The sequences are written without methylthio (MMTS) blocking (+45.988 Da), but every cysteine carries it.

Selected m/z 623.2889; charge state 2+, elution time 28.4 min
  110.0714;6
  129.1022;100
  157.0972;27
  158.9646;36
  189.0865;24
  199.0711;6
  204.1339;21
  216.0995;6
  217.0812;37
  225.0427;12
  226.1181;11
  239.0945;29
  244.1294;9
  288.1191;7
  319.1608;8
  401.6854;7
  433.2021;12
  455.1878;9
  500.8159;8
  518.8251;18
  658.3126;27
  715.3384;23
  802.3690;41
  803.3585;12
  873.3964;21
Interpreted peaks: a2 at 129.1022; b2 at 157.0972; int(SE-CO) at 189.0865; int(SE-H2O) at 199.0711; y2 at 204.1339; int(ASG) at 216.0995; int(SE) at 217.0812; b3-H2O at 226.1181; b3 at 244.1294; int(SEA) at 288.1191; y3 at 319.1608; y8++ at 401.6854; y4 at 433.2021; int(PQND) at 455.1878; y6 at 658.3126; y7 at 715.3384; y8 at 802.3690; y9 at 873.3964
Rank 1: GVSEASGPQNDGK (prob. 99%)
Monoisotopic mass: 1244.5633 Da
Precursor mass error: -0.0 ppm
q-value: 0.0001
Residues whose order the peaks leave open: G1-V2, P8-Q9, G12-K13

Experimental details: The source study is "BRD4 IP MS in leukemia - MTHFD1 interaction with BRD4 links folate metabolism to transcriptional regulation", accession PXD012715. The sample was sourced from Homo sapiens. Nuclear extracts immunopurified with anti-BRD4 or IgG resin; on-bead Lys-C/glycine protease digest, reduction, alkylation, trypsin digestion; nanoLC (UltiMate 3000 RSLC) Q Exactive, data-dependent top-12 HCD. Conditions of this sample: material: nuclear extract of leukemia cells; treatment: anti-BRD4 pull-down; extract: BRD4 immunopurification, on-bead digest. Proteolysis was carried out with trypsin. Run on Q Exactive, fragmented with HCD.